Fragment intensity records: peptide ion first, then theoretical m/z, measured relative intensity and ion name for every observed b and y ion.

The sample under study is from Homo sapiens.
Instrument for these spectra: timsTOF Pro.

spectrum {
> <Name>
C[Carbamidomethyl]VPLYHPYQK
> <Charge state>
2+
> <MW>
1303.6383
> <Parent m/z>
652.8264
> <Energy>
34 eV
260.106 [72] "b2"
275.171 [46] "y2"
438.235 [41] "y3"
535.287 [52] "y4"
672.346 [95] "y5"
835.410 [27] "y6"
948.494 [91] "y7"
1045.547 [100] "y8"
}

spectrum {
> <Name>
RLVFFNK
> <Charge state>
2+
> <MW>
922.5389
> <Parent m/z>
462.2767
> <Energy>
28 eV
261.156 [94] "y2"
369.261 [78] "b3"
408.224 [78] "y3"
516.329 [60] "b4"
663.398 [100] "b5"
777.441 [29] "b6"
}

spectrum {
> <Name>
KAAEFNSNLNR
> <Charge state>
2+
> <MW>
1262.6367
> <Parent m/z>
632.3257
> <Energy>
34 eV
271.176 [74] "b3"
516.289 [20] "y4"
603.321 [20] "y5"
661.330 [34] "b6"
717.364 [100] "y6"
748.362 [75] "b7"
864.432 [34] "y7"
975.489 [78] "b9"
993.475 [43] "y8"
1064.512 [11] "y9"
1135.549 [17] "y10"
}

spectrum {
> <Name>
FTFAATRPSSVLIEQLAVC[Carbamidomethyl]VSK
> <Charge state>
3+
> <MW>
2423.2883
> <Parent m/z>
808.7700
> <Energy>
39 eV
396.192 [37] "b3"
398.211 [66] "b7^2"
467.229 [42] "b4"
493.244 [94] "y4"
538.266 [76] "b5"
583.304 [78] "b11^2"
592.312 [56] "y5"
639.846 [59] "b12^2"
663.349 [72] "y6"
696.388 [68] "b13^2"
760.909 [91] "b14^2"
776.433 [63] "y7"
795.415 [65] "b7"
881.480 [100] "b16^2"
904.492 [63] "y8"
944.022 [66] "y17^2"
979.500 [63] "b9"
979.541 [58] "y18^2"
1015.059 [75] "y19^2"
1033.535 [27] "y9"
1066.532 [48] "b10"
1139.599 [54] "b21^2"
1278.684 [13] "b12"
}